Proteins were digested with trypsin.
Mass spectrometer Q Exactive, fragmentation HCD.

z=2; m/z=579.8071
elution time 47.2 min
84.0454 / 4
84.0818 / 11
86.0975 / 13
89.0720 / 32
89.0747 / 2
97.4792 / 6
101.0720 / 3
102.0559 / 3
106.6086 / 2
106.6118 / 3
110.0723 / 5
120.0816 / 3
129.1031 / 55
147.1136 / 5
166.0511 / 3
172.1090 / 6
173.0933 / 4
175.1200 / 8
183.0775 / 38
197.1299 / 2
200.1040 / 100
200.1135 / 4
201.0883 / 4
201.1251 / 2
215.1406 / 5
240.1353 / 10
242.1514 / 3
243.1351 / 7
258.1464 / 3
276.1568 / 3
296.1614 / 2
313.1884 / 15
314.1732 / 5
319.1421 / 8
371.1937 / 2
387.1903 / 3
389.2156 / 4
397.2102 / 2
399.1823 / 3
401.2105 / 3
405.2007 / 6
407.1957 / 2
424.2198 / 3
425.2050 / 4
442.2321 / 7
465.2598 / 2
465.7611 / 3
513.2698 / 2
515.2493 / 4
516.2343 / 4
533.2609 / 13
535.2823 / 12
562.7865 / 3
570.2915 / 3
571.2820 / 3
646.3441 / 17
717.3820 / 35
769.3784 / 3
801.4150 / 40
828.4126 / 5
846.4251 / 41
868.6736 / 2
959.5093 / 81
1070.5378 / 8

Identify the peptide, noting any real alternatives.
AQLEAIEQEK
ID confidence: probable, 95%

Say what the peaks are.
  84.05 immonium E-H2O
  84.08 immonium K-NH3
  86.10 immonium L/I
  101.07 immonium Q
  102.06 immonium E
  129.10 y1-H2O
  147.11 y1
  172.11 a2
  173.09 internal-EA-CO
  183.08 b2-NH3
  200.10 b2
  201.09 internal-EA
  215.14 internal-LE-CO
  242.15 internal-QL
  243.14 internal-LE
  258.15 y2-H2O
  276.16 y2
  296.16 b3-NH3
  313.19 b3
  314.17 internal-LEA
  371.19 internal-QLE
  387.19 y3-NH3
  424.22 b4-H2O
  425.21 b4-NH3
  442.23 b4
  513.27 b5
  515.25 y4-H2O
  516.23 y4-NH3
  533.26 y4
  535.28 y9-H2O++
  646.34 y5
  717.38 y6
  828.41 y7-H2O
  846.43 y7
  959.51 y8
  1070.54 y9-NH3

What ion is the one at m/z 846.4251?
m/z 846.4251 = y7; the last 7 residues (EAIEQEK), charge 1+.

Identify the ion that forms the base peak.
m/z 200.1040 represents b2, namely the first 2 residues (AQ), charge 1+.

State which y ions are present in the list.
y1, y2, y4, y5, y6, y7 and y8.